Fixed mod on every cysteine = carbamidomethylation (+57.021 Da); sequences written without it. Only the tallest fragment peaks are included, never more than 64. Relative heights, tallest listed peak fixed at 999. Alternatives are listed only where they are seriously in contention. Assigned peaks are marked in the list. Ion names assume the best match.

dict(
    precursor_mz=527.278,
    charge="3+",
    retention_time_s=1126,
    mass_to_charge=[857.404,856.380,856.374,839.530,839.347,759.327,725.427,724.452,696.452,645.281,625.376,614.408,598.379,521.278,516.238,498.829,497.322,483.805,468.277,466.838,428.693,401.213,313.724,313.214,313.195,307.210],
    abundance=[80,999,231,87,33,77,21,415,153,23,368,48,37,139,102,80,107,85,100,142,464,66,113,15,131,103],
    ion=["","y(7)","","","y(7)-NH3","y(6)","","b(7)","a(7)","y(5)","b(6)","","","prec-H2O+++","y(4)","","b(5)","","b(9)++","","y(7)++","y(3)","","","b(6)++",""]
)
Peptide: GRLVAQVPNEDPER (confidence 99%)
Modifications: none | Elemental formula: C66H110N22O23 | Monoisotopic mass: 1578.8114 Da | Intensity explained: 75% | Cleavages seen: 7 of 13

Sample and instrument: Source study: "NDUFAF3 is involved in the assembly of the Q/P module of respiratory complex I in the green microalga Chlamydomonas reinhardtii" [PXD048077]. The sample was prepared from Chlamydomonas reinhardtii. Conditions of this sample: material: purified mitochondria; extract: immunoprecipitation eluate. Proteins were proteolysed with trypsin. Acquisition instrument: Q Exactive.